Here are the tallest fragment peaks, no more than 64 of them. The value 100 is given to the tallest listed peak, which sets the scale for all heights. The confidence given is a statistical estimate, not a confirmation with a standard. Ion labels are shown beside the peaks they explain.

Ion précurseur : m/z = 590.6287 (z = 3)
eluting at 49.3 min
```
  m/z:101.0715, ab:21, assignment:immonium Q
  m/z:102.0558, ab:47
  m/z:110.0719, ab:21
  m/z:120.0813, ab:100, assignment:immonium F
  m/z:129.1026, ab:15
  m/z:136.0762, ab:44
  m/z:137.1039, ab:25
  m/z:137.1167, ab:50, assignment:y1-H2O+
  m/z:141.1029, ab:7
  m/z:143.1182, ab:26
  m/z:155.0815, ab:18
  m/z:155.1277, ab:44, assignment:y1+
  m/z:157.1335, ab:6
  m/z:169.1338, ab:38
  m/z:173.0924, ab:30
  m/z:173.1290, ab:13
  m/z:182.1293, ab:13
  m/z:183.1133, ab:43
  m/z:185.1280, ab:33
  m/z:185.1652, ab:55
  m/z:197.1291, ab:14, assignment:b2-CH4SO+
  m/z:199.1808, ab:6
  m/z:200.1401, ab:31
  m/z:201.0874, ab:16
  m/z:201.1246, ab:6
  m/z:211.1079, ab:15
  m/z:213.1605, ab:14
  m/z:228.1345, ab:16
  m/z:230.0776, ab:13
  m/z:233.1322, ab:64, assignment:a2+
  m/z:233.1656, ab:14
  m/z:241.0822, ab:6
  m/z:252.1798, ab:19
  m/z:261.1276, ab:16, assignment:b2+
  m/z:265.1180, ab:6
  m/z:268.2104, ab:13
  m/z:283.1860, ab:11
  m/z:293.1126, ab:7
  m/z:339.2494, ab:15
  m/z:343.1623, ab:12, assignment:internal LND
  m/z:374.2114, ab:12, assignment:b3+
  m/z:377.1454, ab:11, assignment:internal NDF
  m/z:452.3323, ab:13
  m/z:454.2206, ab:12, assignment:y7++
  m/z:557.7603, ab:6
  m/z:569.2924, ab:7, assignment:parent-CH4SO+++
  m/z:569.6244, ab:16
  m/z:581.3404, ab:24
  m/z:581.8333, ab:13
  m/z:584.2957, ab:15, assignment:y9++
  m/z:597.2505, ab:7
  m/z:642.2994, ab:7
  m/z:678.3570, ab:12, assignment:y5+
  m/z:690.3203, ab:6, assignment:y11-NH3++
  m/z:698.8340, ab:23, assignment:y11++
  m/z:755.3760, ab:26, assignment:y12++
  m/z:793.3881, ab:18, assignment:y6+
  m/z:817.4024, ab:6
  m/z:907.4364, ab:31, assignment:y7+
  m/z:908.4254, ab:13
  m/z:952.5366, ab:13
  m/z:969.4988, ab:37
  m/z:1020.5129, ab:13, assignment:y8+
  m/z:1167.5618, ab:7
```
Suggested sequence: M(+15.99)LLNDFLNDQNR(+10.01)DK(+8.01) [0.99]
Calculated monoisotopic mass: 1768.8533 Da; Precursor error: +6.2 ppm; Bonds covered: 8 of 13; From protein: Hydroxymethylglutaryl-CoA synthase, cytoplasmic (HMGCS1, Q01581); Residues whose order the peaks leave open: M1-L2, N4-D5, Q10-D13

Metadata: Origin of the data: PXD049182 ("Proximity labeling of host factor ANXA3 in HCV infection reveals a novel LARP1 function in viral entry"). Sample details: organism: Homo sapiens; hepatitis C virus; strain: Huh7.5; material: cell lysate streptavidin pull-down; extract: biotinylated proteins, streptavidin enrichment, in-gel trypsin digest. The peptides result from digestion with trypsin. Spectra were recorded on Q Exactive using HCD fragmentation.